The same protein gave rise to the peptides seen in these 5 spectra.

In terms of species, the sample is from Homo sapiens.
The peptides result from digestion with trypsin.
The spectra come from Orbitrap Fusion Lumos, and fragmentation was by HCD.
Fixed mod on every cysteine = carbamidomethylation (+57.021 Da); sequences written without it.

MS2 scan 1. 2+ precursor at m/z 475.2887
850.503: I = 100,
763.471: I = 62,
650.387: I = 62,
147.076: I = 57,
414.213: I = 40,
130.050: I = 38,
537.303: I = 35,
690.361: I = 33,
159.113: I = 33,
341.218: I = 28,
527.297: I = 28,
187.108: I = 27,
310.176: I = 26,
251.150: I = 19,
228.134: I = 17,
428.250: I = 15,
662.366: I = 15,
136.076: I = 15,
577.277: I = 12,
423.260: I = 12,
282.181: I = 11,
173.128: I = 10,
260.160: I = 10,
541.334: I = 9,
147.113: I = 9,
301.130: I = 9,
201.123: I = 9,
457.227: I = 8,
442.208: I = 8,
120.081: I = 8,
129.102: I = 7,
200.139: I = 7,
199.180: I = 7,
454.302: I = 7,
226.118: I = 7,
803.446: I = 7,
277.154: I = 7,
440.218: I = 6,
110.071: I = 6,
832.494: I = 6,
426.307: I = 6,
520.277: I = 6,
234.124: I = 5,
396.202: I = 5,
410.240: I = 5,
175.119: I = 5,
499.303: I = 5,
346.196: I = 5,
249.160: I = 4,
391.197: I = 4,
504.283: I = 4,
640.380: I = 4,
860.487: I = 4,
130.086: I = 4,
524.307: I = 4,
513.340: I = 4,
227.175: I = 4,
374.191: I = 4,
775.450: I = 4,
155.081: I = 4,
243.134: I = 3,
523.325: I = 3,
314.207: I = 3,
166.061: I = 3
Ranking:
  VSIINIYK | 0.99
Explained peaks: y1-18 (129.10), y1-17 (130.09), immonium Y (136.08), y1 (147.11), a2 (159.11), internal SI-28 (173.13), b2 (187.11), internal II-28 (199.18), internal IN-28 (200.14), internal SI (201.12), internal II (227.18), internal IN (228.13), internal IY-28 (249.16), internal IY (277.15), b3-18 (282.18), y2 (310.18), internal SII (314.21), internal IIN (341.22), internal NIY (391.20), y3 (423.26), internal SIIN (428.25), internal IINI (454.30), internal INIY (504.28), y4-17 (520.28), y4 (537.30), y5 (650.39), y6 (763.47), y7-18 (832.49), y7 (850.50)

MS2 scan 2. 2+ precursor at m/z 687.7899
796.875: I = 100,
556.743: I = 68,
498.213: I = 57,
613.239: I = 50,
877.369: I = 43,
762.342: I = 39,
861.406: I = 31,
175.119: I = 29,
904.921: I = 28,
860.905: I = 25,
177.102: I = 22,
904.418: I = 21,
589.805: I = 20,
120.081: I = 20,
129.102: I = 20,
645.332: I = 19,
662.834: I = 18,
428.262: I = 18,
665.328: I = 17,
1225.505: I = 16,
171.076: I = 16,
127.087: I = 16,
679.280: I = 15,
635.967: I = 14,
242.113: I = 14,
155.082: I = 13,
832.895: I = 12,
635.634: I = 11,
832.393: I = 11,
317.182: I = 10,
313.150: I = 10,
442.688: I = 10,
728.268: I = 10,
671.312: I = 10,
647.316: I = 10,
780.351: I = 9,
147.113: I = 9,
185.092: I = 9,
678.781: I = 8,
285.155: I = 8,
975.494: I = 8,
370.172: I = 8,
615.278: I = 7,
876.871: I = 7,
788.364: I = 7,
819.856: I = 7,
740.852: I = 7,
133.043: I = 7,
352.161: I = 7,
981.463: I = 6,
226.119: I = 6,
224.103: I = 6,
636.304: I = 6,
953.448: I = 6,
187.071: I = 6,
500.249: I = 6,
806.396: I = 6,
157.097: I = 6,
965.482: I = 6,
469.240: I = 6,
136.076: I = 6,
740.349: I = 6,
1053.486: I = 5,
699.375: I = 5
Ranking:
  FDVERDN(deam)YCR | 0.99
Explained peaks: immonium F (120.08), immonium C(cam) (133.04), immonium Y (136.08), y1 (175.12), y6^2+ (442.69), y3 (498.21), internal DVER (500.25), y8^2+ (556.74), y4 (613.24), b5 (647.32), p-18^2+ (678.78), p-17^2+ (679.28), y5 (728.27), b6 (762.34), b7 (877.37)

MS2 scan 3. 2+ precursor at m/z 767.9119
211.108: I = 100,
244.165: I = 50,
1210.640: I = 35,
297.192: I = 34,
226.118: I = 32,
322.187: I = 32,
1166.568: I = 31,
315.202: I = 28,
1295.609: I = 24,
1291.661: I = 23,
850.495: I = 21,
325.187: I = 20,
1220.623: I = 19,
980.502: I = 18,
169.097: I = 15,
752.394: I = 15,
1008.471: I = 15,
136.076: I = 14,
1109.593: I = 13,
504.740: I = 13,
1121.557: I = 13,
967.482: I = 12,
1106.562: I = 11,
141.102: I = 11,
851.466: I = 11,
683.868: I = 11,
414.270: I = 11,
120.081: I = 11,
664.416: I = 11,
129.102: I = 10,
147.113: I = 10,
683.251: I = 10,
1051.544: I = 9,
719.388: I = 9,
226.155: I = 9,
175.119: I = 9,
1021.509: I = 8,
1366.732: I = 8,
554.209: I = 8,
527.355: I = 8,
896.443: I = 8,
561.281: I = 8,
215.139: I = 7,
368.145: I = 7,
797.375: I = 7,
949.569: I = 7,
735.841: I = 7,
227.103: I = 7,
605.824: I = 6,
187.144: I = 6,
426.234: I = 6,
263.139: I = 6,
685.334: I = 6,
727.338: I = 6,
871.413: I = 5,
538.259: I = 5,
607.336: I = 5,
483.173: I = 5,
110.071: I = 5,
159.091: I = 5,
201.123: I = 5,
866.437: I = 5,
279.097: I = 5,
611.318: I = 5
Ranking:
  PAGVTCVWHIVAPK | 0.99
Explained peaks: immonium H (110.07), y1-18 (129.10), a2 (141.10), y1 (147.11), immonium W (159.09), b2 (169.10), internal VT (201.12), b3 (226.12), y2-18 (226.16), y2 (244.17), y3-18 (297.19), y3 (315.20), b4 (325.19), y4 (414.27), b5 (426.23), b9^2+ (504.74), y5 (527.36), b10^2+ (561.28), y10^2+ (605.82), y6 (664.42), y12^2+ (683.87), b7 (685.33), y13^2+ (719.39), y7 (850.50), b8 (871.41), y8 (949.57), b9 (1008.47), y9 (1109.59), b10 (1121.56), y10 (1210.64), b11 (1220.62), b12 (1291.66), y12 (1366.73)

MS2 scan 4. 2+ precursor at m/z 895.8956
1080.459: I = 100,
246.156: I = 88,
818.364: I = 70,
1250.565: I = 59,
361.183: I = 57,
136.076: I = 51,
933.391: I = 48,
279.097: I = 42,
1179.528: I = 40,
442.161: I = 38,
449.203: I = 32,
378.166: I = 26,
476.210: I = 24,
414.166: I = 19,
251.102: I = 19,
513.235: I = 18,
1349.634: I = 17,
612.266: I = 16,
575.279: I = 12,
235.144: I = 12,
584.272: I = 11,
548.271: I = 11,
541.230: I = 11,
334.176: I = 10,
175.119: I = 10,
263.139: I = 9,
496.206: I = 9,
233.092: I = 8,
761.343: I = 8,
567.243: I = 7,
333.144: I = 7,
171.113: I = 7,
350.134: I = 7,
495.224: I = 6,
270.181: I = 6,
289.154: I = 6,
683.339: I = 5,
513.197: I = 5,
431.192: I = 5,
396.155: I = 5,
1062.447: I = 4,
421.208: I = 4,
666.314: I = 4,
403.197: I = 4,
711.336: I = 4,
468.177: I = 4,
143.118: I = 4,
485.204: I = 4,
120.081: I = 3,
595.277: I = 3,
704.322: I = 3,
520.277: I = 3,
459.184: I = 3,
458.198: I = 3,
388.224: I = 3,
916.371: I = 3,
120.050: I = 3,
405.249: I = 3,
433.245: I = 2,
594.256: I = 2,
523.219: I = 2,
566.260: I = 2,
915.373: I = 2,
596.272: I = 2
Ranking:
  YDYVAVFN(deam)GGEVN(deam)DAR | 0.99
Explained peaks: immonium F (120.08), immonium Y (136.08), internal VA-28 (143.12), internal VA (171.11), y1 (175.12), internal YV-28 (235.14), y2 (246.16), a2 (251.10), internal YV (263.14), internal VAV (270.18), b2 (279.10), internal YVA (334.18), y3 (361.18), internal DYV (378.17), a3 (414.17), internal YVAV (433.25), b3 (442.16), internal DYVA (449.20), y4-18 (458.20), y4-17 (459.18), y4 (476.21), a4 (513.24), b4-18 (523.22), b4 (541.23), y5 (575.28), a5 (584.27), b5-18 (594.26), b5 (612.27), y13-18^2+ (666.31), a6 (683.34), y6 (704.32), b6 (711.34), y7 (761.34), y8 (818.36), y9-18 (915.37), y9-17 (916.37), y9 (933.39), y10-18 (1062.45), y10 (1080.46), y11 (1179.53), y12 (1250.57), y13 (1349.63)

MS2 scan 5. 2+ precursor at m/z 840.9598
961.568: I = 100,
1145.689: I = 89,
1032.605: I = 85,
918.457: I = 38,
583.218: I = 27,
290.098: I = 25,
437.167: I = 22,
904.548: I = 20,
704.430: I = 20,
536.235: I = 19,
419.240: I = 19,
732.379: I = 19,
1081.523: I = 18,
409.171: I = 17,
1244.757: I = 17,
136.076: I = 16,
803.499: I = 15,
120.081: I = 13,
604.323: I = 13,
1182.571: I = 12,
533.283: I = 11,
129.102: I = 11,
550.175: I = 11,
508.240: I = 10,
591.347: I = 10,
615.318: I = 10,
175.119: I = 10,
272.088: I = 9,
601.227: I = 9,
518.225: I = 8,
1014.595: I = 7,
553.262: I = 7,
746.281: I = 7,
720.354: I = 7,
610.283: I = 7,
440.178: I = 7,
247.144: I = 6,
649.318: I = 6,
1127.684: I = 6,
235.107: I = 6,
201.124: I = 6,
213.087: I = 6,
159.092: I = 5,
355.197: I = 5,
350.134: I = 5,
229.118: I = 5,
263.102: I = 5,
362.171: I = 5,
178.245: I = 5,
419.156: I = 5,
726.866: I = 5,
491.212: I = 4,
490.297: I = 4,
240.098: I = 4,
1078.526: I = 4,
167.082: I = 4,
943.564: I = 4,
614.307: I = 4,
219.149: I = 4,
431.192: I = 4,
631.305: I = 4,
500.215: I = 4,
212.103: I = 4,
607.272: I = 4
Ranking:
  SSDFVLAGTVITTITR | 0.99
Explained peaks: immonium F (120.08), y1 (175.12), internal TV (201.12), internal FV-28 (219.15), internal DF-28 (235.11), internal FV (247.14), internal DF (263.10), b3-18 (272.09), b3 (290.10), internal SDF (350.13), internal DFV (362.17), a4 (409.17), b4-18 (419.16), b4 (437.17), y4 (490.30), a5 (508.24), b5-18 (518.23), b5 (536.24), y5 (591.35), b6-18 (631.31), b6 (649.32), y6 (704.43), b7 (720.35), y7 (803.50), y8 (904.55), y9-18 (943.56), y9 (961.57), y10-18 (1014.60), y10 (1032.61), y11-18 (1127.68), y11 (1145.69), y12 (1244.76)

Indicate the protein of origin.
Procollagen C-endopeptidase enhancer 2 (PCOLCE2, Q9UKZ9).

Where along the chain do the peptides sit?
PAGVTCVWHIVAPK (176-189), FDVERDNYCR (200-209), YDYVAVFNGGEVNDAR (210-225), SSDFVLAGTVITTITR (313-328), VSIINIYK (336-343).

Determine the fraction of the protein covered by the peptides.
Together they cover 64 out of 415 residues (15%).